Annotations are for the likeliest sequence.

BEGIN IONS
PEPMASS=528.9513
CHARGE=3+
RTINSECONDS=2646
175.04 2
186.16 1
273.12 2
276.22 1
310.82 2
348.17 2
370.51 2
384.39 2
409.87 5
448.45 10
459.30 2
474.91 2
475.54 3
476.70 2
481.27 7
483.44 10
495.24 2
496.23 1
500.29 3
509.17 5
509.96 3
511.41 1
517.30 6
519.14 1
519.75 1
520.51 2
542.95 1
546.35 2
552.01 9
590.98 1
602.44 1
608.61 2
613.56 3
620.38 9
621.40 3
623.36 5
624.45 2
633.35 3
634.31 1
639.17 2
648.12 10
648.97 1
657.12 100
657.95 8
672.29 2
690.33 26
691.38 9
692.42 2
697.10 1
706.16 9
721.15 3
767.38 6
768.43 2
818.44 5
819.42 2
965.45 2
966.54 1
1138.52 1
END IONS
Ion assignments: y11 2+ at 657.12, y6 at 690.33, y11-H2O 2+ at 648.12, b8 2+ at 448.45, y8 2+ or b5 at 483.44, b13 2+ at 706.16, y6 iso1 at 691.38, y9 2+ at 552.01, b6 at 620.38, y12 3+ at 481.27, b7 at 767.38, y7 at 818.44, y7 2+ at 409.87, y5 at 633.35, y13 3+ at 500.29, y12 2+ at 721.15, b6 iso1 at 621.40, b7 2+ at 384.39, b7 iso1 at 768.43, y7 iso1 at 819.42, y8 at 965.45, y5 iso1 at 634.31, y8 iso1 at 966.54
Sequences that fit:
- SGKPLHFKGSSFHR (secure)
Modifications: none
Intensity explained: 76%
Bond coverage: 9 of 13
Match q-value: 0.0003
From protein: Peptidyl-prolyl cis-trans isomerase (KIW84_074055, A0A9D4VQB0)
Protein positions: 49-62
Measured neutral mass: 1583.832 Da
Order not fixed by the main ion series: P4-L5, S10-H13

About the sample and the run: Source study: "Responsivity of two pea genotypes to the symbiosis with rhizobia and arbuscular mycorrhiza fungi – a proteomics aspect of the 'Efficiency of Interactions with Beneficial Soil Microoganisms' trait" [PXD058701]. Sample from Lathyrus oleraceus. Protein digestion was performed with trypsin. How were the spectra acquired? On LTQ Orbitrap, using CID. The fragment scans are low resolution (about ±0.5 m/z).